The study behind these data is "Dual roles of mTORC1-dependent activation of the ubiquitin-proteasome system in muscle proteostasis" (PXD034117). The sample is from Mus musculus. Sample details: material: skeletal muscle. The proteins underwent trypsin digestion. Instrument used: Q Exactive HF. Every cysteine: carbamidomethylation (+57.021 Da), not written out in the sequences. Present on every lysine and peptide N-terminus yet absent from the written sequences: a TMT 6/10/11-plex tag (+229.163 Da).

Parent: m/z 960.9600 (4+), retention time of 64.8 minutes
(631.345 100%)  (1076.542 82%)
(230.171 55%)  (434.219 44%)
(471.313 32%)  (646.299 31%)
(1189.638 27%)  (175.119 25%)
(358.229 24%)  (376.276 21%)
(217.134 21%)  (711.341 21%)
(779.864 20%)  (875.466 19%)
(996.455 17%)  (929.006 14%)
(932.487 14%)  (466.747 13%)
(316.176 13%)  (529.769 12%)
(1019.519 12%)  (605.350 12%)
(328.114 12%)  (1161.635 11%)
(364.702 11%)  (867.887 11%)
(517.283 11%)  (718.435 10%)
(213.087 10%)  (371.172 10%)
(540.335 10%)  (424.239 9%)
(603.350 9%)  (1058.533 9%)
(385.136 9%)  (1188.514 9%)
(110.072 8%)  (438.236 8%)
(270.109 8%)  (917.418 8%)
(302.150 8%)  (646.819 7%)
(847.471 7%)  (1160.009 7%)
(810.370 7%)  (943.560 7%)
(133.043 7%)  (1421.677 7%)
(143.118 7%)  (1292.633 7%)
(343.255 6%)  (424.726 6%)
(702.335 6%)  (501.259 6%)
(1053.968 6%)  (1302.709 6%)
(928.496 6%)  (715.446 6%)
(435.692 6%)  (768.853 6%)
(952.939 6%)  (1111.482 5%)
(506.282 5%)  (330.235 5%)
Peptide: QICPFGSGIIVGPDDSAVDM(+15.99)DECKEPDVCR (confidence 0.99)
Theoretical neutral mass: 3839.7880 Da
Precursor error: +5.9 ppm
Explained intensity: 61%
Bonds covered: 14 of 29
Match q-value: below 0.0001
Protein's organism: Mus musculus
Neutral mass: 3839.811 Da
Residues the ladder does not order: P4-F5, V11-M20, C23-E25, P26-D27, V28-C29
Assigned peaks: 175.119 -> y1, 434.219 -> y3, 646.299 -> y5, 1292.633 -> y8, 646.819 -> y8++, 1421.677 -> y9, 711.341 -> y9++, 768.853 -> y10++, 358.229 -> b1, 471.313 -> b2, 631.345 -> b3, 875.466 -> b5, 932.487 -> b6, 1019.519 -> b7, 1076.542 -> b8, 1302.709 -> b10, 702.335 -> y9-H2O++, 1058.533 -> b8-H2O, 330.235 -> a1, 603.350 -> a3, 847.471 -> a5, 213.087 -> PD internal, 270.109 -> GPD internal, 302.150 -> PFG internal, 328.114 -> PDD internal, 385.136 -> GPDD internal, 133.043 -> imm. C(cam), 230.171 -> intact tag